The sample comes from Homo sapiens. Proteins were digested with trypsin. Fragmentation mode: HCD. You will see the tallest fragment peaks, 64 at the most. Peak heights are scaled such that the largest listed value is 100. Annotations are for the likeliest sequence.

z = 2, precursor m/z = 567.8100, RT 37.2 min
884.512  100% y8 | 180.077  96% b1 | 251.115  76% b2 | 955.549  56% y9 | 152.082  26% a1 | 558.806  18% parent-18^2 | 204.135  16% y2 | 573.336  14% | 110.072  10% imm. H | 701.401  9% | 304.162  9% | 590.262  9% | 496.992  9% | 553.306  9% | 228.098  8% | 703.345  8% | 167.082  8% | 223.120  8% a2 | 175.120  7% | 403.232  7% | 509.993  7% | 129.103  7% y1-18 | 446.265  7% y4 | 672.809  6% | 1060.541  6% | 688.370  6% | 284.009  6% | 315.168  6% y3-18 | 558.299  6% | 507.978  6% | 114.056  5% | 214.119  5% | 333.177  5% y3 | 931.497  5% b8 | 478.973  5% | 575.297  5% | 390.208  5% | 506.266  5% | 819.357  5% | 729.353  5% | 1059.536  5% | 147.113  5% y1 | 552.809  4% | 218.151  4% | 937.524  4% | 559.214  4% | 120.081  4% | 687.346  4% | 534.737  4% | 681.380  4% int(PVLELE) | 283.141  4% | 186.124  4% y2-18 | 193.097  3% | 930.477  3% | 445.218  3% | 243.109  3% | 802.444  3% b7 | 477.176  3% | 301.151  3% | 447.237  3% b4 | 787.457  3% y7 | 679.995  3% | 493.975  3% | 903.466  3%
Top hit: [Acetyl]-HAPVLELEGK (prob. 0.90)
PTMs: acetylation on the N-terminus | Formula: C51H83N13O16 | Monoisotopic mass: 1133.6081 Da | Intensity explained: 65% | Bond coverage: 8 of 9 | Species: Homo sapiens | Neutral mass: 1133.605 Da | Stretches of unproven order: L5-E6